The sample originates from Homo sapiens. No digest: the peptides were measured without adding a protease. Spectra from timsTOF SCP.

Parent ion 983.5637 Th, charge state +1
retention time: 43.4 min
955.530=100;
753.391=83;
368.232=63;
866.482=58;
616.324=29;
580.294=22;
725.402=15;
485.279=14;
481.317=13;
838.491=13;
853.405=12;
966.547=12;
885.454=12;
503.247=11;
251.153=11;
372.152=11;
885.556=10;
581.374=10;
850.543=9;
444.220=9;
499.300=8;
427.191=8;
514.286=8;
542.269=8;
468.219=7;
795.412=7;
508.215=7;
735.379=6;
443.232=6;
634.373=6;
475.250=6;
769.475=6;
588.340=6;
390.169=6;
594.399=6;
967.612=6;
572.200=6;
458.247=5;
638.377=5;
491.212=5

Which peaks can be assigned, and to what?
753.39 (b7), 368.23 (y3), 866.48 (b8), 616.32 (b6), 725.40 (a7), 481.32 (y4), 838.49 (a8), 966.55 (p-17), 503.25 (b5), 251.15 (int. IH), 372.15 (b4-18), 735.38 (b7-18), 475.25 (a5), 588.34 (a6), 390.17 (b4), 594.40 (y5)

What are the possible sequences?
- SQSSLIHLV	0.95

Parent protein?
Putative cytosolic acyl coenzyme A thioester hydrolase-like (ACOT7L, Q6ZUV0), residues 148 to 156 (not unique: other genes encoding it, 1).

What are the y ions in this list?
y3, y4 and y5.

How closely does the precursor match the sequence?
Error +11.9 ppm vs. calculated m/z 983.5520.

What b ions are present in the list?
b4, b5, b6, b7 and b8.